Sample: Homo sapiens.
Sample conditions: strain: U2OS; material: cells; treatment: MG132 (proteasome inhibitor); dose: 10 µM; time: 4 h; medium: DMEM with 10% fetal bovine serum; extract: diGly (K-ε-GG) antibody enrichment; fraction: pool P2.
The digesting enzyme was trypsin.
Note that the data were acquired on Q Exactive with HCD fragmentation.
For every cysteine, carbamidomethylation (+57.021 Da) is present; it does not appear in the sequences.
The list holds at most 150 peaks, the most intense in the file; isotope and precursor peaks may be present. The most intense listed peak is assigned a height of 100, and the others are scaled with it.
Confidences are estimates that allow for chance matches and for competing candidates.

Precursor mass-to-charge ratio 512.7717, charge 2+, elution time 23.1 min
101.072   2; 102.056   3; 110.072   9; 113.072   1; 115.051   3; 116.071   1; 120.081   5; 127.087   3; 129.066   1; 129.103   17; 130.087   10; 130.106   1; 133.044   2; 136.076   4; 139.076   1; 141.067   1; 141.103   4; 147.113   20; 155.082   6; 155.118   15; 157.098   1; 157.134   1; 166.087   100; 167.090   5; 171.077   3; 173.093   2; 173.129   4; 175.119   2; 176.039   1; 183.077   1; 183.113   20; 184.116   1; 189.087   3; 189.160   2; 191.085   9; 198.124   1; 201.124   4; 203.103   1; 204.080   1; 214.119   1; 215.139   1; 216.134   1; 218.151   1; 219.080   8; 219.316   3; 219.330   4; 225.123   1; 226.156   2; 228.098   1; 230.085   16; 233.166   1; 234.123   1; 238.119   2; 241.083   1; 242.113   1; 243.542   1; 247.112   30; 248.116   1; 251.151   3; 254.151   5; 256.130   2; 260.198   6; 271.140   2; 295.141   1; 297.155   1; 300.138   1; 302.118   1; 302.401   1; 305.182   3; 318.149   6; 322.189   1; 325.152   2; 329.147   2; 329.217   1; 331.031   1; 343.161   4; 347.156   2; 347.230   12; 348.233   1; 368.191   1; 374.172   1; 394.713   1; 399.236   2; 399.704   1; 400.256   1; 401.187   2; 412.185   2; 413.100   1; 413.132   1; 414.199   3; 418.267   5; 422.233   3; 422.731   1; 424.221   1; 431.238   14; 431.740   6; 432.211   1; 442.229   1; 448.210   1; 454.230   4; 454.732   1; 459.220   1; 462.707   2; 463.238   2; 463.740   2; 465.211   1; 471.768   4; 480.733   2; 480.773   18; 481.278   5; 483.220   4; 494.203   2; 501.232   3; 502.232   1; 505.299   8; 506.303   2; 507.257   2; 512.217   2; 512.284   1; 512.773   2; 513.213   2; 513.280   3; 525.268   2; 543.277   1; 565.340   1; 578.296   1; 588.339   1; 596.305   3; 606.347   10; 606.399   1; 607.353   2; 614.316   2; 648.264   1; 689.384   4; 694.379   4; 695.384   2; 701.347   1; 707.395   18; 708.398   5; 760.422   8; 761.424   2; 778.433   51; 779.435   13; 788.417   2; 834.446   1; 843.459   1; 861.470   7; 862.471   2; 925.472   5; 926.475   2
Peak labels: y1 147.113 | y2 260.198 | y3 347.230 | y4 418.267 | y5 505.299 | y6 606.347 | y7 707.395 | y8 778.433 | y9 925.472 | y9(2+) 463.238 | b2 247.112 | b3 318.149 | y1-18 129.103 | y1-17 130.087 | y3-18 329.217 | y4-18 400.256 | y6-18 588.339 | y7-18 689.384 | y8-18 760.422 | y9-64 861.470 | y9-64(2+) 431.238 | y9-18(2+) 454.230 | b2-64 183.113 | b3-64 254.151 | b3-18 300.138 | b4-18 401.187 | b6-64 543.277 | b7-64 614.316 | b8-64 701.347 | precursor-64(2+) 480.773 | precursor(2+) 512.773 | internal TSAS 347.156 | y1-18+i 130.106 | b2-64+i 184.116 | b2+i 248.116 | y3+i 348.233 | y9-64(2+)+i 431.740 | y9-18(2+)+i 454.732 | y9(2+)+i 463.740 | precursor-64(2+)+i 481.278 | y5+i 506.303 | y6+i 607.353 | y7+i 708.398 | y8-18+i 761.424 | y8+i 779.435 | y9-64+i 862.471 | y9+i 926.475
Sequence: VM(ox)ATTSASLK (confidence 0.99)
Theoretical neutral mass: 1023.5270 Da
Mass error: +1.8 ppm
Matched intensity: 50%
Cleavages seen: 9 of 9
From protein: CAP-Gly domain-containing linker protein 1 (CLIP1, P30622)
Stretches of unproven order: none